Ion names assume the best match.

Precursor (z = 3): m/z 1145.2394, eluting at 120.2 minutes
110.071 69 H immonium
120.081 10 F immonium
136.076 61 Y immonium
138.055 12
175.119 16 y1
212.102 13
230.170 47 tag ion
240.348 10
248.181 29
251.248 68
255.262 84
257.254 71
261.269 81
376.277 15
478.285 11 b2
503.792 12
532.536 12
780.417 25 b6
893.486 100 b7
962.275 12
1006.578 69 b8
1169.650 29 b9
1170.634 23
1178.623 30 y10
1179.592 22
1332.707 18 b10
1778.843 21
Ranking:
* (+229.16)-TFASSGLIYYVAHQNQMDYATLQLQEGR, probability 90%
Molecular formula: C150[13C]4H234N39[15N]O47S; Precursor mass error: -0.3 ppm; Matched intensity: 50%; Bond coverage: 8 of 27; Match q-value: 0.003; From protein: Laminin subunit alpha-1 (Lama1, P19137); Protein's organism: Mus musculus; Observed mass: 3432.696 Da; Order not shown by the fragments: T1-F2, A3-G6, V11-D18, Y19-G27

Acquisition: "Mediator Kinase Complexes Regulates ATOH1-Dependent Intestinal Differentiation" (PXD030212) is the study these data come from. The sample was obtained from Mus musculus. Sample conditions: material: small intestinal organoids. Digestion was done with trypsin. MS instrument: Orbitrap Exploris 480.